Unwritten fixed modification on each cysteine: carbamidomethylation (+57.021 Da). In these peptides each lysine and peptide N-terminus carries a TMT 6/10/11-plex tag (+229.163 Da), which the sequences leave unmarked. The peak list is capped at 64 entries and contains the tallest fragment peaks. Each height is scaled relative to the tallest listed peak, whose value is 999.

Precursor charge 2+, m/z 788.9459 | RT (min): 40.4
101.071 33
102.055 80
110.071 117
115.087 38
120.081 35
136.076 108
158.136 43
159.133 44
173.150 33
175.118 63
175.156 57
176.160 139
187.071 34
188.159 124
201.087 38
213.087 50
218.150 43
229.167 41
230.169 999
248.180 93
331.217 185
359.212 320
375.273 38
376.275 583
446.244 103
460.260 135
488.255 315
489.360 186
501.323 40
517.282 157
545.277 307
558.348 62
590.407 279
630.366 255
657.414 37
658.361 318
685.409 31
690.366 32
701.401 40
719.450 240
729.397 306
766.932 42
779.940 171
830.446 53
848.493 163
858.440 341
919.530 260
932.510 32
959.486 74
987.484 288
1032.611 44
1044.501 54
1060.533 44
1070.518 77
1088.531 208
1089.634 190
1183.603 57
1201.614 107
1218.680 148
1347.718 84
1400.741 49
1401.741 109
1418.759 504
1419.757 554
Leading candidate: EEGLAEETLK
Reliability: 99%
Monoisotopic mass: 1575.8761 Da | Precursor mass error: +0.7 ppm | Intensity explained: 70% | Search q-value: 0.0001 | Protein: WASH complex subunit 4 (WASHC4, Q2M389) | Residues: 959-968 | Protein's organism: Homo sapiens
Interpreted peaks:
mz,ion
102.055,immonium E
187.071,int(EG)
201.087,int(AE)
230.169,intact tag
331.217,a1
359.212,b1
376.275,y1
488.255,b2
489.360,y2
517.282,a3
545.277,b3
590.407,y3
630.366,a4
658.361,b4
701.401,a5
719.450,y4
729.397,b5
779.940,p-H2O++
830.446,a6
848.493,y5
858.440,b6
919.530,y6
959.486,a7
987.484,b7
1032.611,y7
1060.533,a8
1070.518,b8-H2O
1088.531,b8
1089.634,y8
1183.603,b9-H2O
1201.614,b9
1218.680,y9

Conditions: organism=Homo sapiens. Conditions of this sample: strain: A549; material: cells; time: 3 days after transfection; medium: DMEM with 10% fetal calf serum; mixed conditions: siControl and siKMT9alpha knock-down, 4 replicates each. Digest: trypsin. Spectra from Q Exactive, fragmentation method HCD.